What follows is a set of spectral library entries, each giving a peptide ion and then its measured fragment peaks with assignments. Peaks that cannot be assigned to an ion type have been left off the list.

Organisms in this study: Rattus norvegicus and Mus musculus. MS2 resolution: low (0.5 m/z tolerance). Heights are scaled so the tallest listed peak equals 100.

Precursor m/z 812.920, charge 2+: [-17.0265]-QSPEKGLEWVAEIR
(288.29, 19) y2
(296.04, 10) b3
(488.21, 13) y4
(587.23, 19) y5
(600.91, 17) y10++
(610.28, 19) b6
(714.05, 18) y12++
(773.31, 22) y6
(902.29, 66) y7
(903.34, 21) y7 iso1
(1015.46, 30) y8
(1072.59, 100) y9
(1073.49, 60) y9 iso1
(1208.70, 12) b11
Estimated probability: 0.99

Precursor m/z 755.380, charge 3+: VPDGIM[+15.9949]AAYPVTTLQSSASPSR
(136.05, 14) imm Y
(197.16, 14) b2
(446.20, 35) y4
(517.06, 26) y5 or y10++
(565.81, 26) b11++
(604.19, 22) y6
(691.25, 80) y7
(692.29, 16) y7 iso1
(753.22, 14) b8-H2O
(771.25, 66) b8
(772.36, 29) b8 iso1
(819.18, 100) y8
(820.26, 60) y8 iso1
(934.33, 91) b9
(935.29, 41) b9 iso1
(1033.39, 19) y10
(1130.36, 19) b11
(1134.44, 36) y11
Estimated probability: 0.99

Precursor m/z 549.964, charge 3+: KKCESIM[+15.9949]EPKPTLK
(129.07, 100) b2++ or y1-H2O
(147.04, 22) y1
(406.64, 17) y7++
(1062.27, 90) b9
(1063.26, 71) b9 iso1
(1190.51, 29) b10
(1287.47, 36) b11
Estimated probability: 0.85